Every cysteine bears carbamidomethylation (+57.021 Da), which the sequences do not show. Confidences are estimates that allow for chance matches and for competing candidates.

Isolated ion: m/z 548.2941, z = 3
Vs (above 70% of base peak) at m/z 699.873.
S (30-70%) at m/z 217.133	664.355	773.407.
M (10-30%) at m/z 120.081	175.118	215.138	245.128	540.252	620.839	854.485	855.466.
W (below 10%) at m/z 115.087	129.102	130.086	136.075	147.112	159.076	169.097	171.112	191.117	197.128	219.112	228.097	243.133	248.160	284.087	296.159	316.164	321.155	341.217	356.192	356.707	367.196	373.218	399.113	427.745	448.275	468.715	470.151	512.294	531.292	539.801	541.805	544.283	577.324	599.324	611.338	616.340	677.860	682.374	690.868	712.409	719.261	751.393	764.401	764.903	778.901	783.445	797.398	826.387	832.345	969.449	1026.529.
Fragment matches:
ion	m/z
y1 +R	175.118
y3 +PT	373.218
y6 +AAT	616.340
y9 +PAA	855.466
y11²⁺ +AR	541.805
y12²⁺ +A	577.324
y13²⁺ +S	620.839
y14²⁺ +S	664.355
y15²⁺ +A	699.873
y16²⁺ +F	773.407
b2 +PF	245.128
b3 +A	316.164
y3-NH3	356.192
y15-H2O²⁺	690.868
y16-H2O²⁺	764.401
a2	217.133
int AS	159.076
int PA	169.097
int FA-CO	191.117
int FA	219.112
immonium F	120.081
y16-H2O²⁺ iso1	764.903
Best candidate: PFASSAARPAAAATPTR [90%]
PTMs: none | Formula: C71H115N23O22 | Calculated mass: 1641.8587 Da | Bond coverage: 10 of 16

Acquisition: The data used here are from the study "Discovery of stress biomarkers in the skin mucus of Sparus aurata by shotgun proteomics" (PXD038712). Derived from Sparus aurata. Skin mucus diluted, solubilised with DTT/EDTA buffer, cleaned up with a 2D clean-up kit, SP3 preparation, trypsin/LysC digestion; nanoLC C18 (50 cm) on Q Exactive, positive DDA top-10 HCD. Sample details: material: skin mucus; treatment: hypoxia. Enzyme: trypsin. What were the spectra measured on? Q Exactive.